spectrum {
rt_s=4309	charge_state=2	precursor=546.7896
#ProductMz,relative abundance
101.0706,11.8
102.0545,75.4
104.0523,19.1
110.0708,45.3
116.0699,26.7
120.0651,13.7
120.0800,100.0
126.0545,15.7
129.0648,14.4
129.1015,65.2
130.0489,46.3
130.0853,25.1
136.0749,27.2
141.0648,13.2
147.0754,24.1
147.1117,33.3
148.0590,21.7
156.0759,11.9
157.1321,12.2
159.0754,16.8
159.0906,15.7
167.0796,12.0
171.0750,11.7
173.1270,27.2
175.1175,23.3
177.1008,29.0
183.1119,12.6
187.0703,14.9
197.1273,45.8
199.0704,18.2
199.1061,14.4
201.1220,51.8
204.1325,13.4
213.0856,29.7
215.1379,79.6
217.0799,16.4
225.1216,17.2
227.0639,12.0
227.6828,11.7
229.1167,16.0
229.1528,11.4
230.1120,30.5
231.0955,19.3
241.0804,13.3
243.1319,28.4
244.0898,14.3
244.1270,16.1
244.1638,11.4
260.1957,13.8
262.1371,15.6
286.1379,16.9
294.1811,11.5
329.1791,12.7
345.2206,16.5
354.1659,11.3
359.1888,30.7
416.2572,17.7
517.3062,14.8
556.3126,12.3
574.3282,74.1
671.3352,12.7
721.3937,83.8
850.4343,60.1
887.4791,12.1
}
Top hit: ELEFGTAGLR (0.99)
Elemental formula: C48H77N13O16
Bonds covered: 7 of 9
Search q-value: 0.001
From protein: Phosphoglucomutase (GXM18_22685, A0ABX6JGW6)
Taxon: Blautia producta
Order not fixed by the main ion series: E1-L2, G8-L9
Labelled peaks:
- 102.05: a(1)
- 120.08: imm F
- 175.12: y(1)
- 215.14: a(2)
- 225.12: b(2)-H2O
- 230.11: int. GTA
- 243.13: b(2)
- 345.22: y(3)
- 354.17: b(3)-H2O
- 416.26: y(4)
- 517.31: y(5)
- 556.31: y(6)-H2O
- 574.33: y(6)
- 721.39: y(7)
- 850.43: y(8)

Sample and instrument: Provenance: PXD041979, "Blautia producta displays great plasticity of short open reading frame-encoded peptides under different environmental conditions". The sample material stems from Blautia producta ATCC 27340 = DSM 2950. The sample: strain: DSM 2950; genome: CP039126; material: cells; time: exponential phase; medium: YCFA; extract: low-molecular-weight fraction, basic depletion (ACN/TEAB). Enzyme: trypsin. Fragmentation type: HCD.